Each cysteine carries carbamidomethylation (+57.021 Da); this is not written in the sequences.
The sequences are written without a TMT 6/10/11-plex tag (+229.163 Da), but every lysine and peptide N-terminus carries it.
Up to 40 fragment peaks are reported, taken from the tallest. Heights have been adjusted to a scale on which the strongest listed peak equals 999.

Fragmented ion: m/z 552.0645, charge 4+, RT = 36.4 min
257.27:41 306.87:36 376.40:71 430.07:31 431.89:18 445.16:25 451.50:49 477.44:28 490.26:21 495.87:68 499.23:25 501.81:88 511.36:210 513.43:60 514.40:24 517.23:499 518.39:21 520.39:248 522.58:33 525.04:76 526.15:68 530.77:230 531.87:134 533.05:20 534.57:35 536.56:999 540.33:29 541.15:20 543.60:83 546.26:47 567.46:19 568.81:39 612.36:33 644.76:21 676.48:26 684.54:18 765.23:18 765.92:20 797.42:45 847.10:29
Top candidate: QVM(ox)M(ox)ENKLEVHK
Confidence: 90%
Modified residues: oxidation on M3 and oxidation on M4; Calculated mass: 2204.2266 Da; Precursor error: +1.0 ppm; Share of listed intensity explained: 8%; Bonds covered: 4 of 11; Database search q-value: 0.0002; Protein match: Ubiquitin carboxyl-terminal hydrolase 47 (USP47, Q96K76); Protein positions: 619-630; Species: Homo sapiens; Order not fixed by the main ion series: Q1-K7, L8-E9
Peak assignments: 376.40 = y1 +K, 513.43 = y2 +H, 257.27 = y2^2, 612.36 = y3 +V, 676.48 = b7^2, 847.10 = b10^2 +LEV, 514.40 = y2 iso1

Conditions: Sample source (organism): Homo sapiens. Sample conditions: run type: fraction series; material: hiPSC-derived pancreatic endocrine cells and adult pancreatic islets (mixed in TMT pool); extract: basic pH reversed-phase peptide fraction. Proteolysis was carried out with trypsin. MS/MS on Orbitrap Fusion, fragmentation by CID. Fragments were measured at unit resolution, so match them within 0.5 m/z.